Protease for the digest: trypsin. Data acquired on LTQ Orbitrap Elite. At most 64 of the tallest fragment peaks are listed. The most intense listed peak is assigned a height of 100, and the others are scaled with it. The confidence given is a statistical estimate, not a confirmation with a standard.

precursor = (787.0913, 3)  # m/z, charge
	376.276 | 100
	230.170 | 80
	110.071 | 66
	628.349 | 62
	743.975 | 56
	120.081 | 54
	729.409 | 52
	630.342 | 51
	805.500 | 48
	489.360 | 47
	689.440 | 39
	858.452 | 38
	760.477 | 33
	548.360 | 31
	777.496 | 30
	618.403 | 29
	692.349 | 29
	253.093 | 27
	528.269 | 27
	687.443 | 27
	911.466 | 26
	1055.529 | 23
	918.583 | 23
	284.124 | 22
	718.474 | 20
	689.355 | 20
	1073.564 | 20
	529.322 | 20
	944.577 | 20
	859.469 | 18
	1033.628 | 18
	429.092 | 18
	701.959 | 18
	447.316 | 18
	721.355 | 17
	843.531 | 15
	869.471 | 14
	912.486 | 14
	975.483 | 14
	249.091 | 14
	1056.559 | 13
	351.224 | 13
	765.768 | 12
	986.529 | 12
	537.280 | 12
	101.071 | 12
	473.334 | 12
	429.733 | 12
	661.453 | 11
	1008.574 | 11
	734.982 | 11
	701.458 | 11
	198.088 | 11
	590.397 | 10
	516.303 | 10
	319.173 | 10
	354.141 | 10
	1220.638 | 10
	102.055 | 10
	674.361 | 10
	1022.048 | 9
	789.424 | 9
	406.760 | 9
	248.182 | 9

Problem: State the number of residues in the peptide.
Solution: Its length is 18 residues.

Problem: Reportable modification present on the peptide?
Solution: Yes, as follows: a TMT 6/10/11-plex tag on the N-terminus, oxidation on M1 and a TMT 6/10/11-plex tag on K18.

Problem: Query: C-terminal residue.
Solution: K (lysine).

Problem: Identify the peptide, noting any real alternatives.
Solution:
1) (tmt)-M(ox)SLDPADLTHDISGLTAK(tmt), 99%

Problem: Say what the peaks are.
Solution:
110.071 → imm(H)
230.170 → cleaved tag
284.124 → internal-DPA
351.224 → y5-NH3++
354.141 → internal-THD
376.276 → y1
447.316 → y2
548.360 → y3
661.453 → y4
692.349 → b4
701.458 → y5-NH3
718.474 → y5
721.355 → b11++
765.768 → parent-CH4SO+++
805.500 → y6
918.583 → y7
975.483 → b7
1033.628 → y8

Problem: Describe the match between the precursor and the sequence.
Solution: The error is +0.6 ppm relative to the theoretical m/z of 787.0908.

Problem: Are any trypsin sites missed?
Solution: The peptide contains none.

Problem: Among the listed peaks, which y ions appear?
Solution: y1, y2, y3, y4, y5, y6, y7 and y8.

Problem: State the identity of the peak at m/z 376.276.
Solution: m/z 376.276, ion y1, the last residue (K), charge 1+.